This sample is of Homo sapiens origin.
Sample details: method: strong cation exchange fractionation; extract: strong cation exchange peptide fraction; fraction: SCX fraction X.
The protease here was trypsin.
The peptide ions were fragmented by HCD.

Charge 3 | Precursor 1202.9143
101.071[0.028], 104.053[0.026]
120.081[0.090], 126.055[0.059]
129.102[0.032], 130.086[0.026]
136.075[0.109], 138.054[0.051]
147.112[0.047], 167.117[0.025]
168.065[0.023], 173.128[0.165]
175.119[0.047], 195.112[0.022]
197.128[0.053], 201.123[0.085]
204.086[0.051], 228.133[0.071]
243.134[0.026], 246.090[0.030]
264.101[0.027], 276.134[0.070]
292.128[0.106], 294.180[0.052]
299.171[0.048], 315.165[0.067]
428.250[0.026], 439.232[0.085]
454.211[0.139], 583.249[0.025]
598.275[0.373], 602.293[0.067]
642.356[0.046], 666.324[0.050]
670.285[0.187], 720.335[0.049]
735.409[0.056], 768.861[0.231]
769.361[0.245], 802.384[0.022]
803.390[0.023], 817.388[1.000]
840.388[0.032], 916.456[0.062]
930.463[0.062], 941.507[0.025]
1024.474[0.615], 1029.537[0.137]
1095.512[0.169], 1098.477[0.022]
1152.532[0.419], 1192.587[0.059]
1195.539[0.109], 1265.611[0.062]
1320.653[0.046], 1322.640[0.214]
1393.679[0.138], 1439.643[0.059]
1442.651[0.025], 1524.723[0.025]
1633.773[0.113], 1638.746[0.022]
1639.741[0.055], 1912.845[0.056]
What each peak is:
147.112	y1+
294.180	y2+
454.211	y3+
583.249	y4+
292.128	y4++
670.285	y5+
769.361	y6+
840.388	y7+
1024.474	y9+
1095.512	y10+
1152.532	y11+
1265.611	y12+
1322.640	y13+
1393.679	y14+
1524.723	y15+
1638.746	y16+
201.123	b2+
315.165	b3+
428.250	b4+
930.463	b8+
1029.537	b9+
1192.587	b10+
1320.653	b11+
129.102	y1-H2O+
130.086	y1-NH3+
173.128	a2+
228.133	int. NL
246.090	int. NM
276.134	int. QF
299.171	int. QVA
101.071	immonium Q
104.053	immonium M
120.081	immonium F
136.075	immonium Y
1639.741	y16+ 13C
Peptide matches: {"ISNLKENMVYQFQVAAMNMAGLGAPSAVSEC(+57.02)FK picked at isotope +1": "moderate, 80%", "ISNLKENMVYQFQVAAMN(+0.98)MAGLGAPSAVSEC(+57.02)FK": "very weak, 10%"}
Neutral mass: 3605.721 Da (M+1 peak)